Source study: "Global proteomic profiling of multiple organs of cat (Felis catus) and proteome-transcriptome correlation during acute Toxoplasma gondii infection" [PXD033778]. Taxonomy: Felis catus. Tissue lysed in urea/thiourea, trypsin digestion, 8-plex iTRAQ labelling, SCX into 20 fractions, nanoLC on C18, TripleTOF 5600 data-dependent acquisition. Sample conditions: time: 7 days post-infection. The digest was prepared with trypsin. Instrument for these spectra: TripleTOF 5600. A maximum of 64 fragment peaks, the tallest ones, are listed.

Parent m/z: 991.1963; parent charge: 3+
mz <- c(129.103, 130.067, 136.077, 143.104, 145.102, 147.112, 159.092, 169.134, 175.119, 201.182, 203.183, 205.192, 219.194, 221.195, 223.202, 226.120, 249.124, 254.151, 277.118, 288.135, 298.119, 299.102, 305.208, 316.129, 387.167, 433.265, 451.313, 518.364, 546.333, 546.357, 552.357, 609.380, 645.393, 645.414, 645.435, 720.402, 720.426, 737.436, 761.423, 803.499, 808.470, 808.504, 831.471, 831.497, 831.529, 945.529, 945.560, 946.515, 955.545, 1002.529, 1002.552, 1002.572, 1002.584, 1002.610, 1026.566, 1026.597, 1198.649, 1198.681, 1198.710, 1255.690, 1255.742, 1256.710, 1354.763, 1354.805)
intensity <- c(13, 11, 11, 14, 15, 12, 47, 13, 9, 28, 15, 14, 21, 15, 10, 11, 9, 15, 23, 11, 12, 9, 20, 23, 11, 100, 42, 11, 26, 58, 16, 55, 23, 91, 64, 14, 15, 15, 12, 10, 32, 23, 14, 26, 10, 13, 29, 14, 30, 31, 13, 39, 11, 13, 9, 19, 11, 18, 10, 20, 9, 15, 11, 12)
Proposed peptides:
1. (+304.21)-QIVWNGPVGVFEWEAFAQGTK(+304.21), confident
Modified residues: an iTRAQ 8-plex tag on the N-terminus and an iTRAQ 8-plex tag on K21; Chemical formula: C126[13C]14H207N33[15N]2O36; Error: -6.1 ppm; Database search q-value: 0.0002; From protein: Phosphoglycerate kinase (PGK1, A0ABI7VS88); Residues: 333-353; Taxon: Felis catus
Peak assignments: 159.092 immonium W | 305.208 tag ion | 316.129 EW internal | 433.265 b1 | 451.313 y1 | 518.364 a2 | 546.357 b2 | 552.357 y2 | 609.380 y3 | 645.414 b3 | 720.426 y4-NH3 | 737.436 y4 | 803.499 a4 | 808.470 y5 | 831.497 b4 | 945.560 b5 | 955.545 y6 | 1002.572 b6 | 1026.597 y7 | 1198.681 b8 | 1255.690 b9 | 1354.763 b10